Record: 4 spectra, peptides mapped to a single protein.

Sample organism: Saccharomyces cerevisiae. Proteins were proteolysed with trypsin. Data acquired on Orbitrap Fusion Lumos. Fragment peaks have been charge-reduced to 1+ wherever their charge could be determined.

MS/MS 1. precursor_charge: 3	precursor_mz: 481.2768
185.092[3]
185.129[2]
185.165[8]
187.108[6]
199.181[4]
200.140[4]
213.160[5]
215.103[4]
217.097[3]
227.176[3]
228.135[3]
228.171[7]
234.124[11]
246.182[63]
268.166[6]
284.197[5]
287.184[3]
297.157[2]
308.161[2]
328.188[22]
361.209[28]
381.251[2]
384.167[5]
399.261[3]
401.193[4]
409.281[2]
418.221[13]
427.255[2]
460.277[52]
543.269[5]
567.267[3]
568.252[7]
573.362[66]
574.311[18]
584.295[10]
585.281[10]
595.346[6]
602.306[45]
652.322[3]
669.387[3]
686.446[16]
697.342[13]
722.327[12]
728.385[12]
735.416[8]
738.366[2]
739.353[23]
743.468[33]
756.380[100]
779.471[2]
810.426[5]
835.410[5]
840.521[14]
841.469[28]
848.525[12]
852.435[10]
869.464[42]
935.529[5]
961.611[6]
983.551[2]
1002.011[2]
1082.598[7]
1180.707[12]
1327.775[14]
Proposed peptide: NFRPSPGLLVDVK
Reliability: 99%
Fragment matches: 756.380 [b7], 573.362 [y5], 246.182 [y2], 460.277 [y4], 602.306 [b5], 869.464 [b8], 743.468 [y7], 361.209 [y3], 841.469 [a8], 739.353 [b7-NH3], 328.188 [internal LVD], 574.311 [a5], 686.446 [y6], 840.521 [y8], 1327.775 [y12], 418.221 [b3], 728.385 [a7], 1180.707 [y11], 234.124 [a2], 584.295 [b5-H2O], 852.435 [b8-NH3], 585.281 [b5-NH3], 185.165 [internal LV-CO], 228.171 [y2-H2O], 187.108 [internal VD-CO], 595.346 [internal PGLLVD], 268.166 [internal PGL], 213.160 [internal LV], 284.197 [internal GLL], 199.181 [internal LL-CO], 401.193 [b3-NH3], 215.103 [internal VD], 227.176 [internal LL], 287.184 [y5++], 185.092 [internal PS], 738.366 [b7-H2O], 427.255 [internal LVDV], 381.251 [internal PGLL]

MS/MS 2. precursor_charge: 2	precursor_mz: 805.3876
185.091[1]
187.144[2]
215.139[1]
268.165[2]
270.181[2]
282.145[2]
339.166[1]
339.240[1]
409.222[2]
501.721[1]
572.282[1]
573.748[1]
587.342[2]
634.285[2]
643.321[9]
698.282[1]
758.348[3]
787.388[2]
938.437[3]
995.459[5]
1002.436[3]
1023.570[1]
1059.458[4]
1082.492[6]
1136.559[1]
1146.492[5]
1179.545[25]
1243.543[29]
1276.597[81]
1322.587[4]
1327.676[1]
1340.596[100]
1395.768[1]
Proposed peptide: IGVPPSGPM[Oxidation]DAYSFR
Reliability: 99%
Fragment matches: 1340.596 [y12], 1276.597 [y12-CH4SO], 1243.543 [y11], 1179.545 [y11-CH4SO], 643.321 [y5], 1082.492 [y10-CH4SO], 1146.492 [y10], 995.459 [y9-CH4SO], 1322.587 [y12-H2O], 1059.458 [y9], 758.348 [y6], 938.437 [y8-CH4SO], 1002.436 [y8], 282.145 [internal PPS], 409.222 [y3], 270.181 [b3], 572.282 [y4], 339.166 [internal PPSG], 185.091 [internal PS], 573.748 [y10++], 501.721 [y8++]

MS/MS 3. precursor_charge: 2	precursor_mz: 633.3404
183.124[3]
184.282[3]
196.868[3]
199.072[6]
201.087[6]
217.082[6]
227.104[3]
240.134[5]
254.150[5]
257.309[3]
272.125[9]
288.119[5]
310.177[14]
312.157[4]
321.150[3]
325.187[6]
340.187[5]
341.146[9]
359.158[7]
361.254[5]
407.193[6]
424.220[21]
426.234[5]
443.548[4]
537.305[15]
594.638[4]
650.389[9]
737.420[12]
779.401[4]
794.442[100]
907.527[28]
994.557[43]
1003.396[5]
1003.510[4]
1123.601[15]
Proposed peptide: AAESLGSLLNYK
Reliability: 99%
Fragment matches: 794.442 [y7], 994.557 [y9], 907.527 [y8], 424.220 [y3], 537.305 [y4], 1123.601 [y10], 310.177 [y2], 737.420 [y6], 650.389 [y5], 341.146 [b4-H2O], 272.125 [b3], 359.158 [b4], 407.193 [y3-NH3], 199.072 [internal ES-H2O], 217.082 [internal ES], 201.087 [internal AE], 288.119 [internal AES]

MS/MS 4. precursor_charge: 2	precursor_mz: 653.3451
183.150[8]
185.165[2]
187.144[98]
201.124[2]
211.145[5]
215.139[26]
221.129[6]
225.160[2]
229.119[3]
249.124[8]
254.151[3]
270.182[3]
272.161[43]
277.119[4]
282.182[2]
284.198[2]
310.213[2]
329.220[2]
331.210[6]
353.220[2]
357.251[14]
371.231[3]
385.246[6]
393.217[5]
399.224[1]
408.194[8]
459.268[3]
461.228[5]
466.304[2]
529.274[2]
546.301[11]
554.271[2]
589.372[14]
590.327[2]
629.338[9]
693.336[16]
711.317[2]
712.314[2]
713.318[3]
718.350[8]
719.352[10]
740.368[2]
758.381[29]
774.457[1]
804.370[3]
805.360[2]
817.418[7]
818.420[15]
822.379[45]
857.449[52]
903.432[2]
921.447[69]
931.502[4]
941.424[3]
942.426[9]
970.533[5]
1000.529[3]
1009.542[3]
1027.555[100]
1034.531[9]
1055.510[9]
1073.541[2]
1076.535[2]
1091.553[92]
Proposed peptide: TIGIVEM[Oxidation]SQGVR
Reliability: 99%
Fragment matches: 1027.555 [y10-CH4SO], 187.144 [a2], 1091.553 [y10], 921.447 [y8], 857.449 [y8-CH4SO], 822.379 [y7], 272.161 [b3], 758.381 [y7-CH4SO], 215.139 [b2], 693.336 [y6], 357.251 [a4], 546.301 [y5], 1034.531 [y9], 629.338 [y6-CH4SO], 331.210 [y3], 385.246 [b4], 970.533 [y9-CH4SO], 461.228 [y8++], 229.119 [internal VE], 804.370 [y7-H2O], 459.268 [y4], 254.151 [b3-H2O], 270.182 [internal GIV], 201.124 [internal VE-CO], 903.432 [y8-H2O], 466.304 [b5-H2O], 529.274 [y5-NH3], 805.360 [y7-NH3], 284.198 [internal IGI], 1073.541 [y10-H2O], 399.224 [internal GIVE]

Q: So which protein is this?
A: Urea amidolyase (DUR1,2, P32528).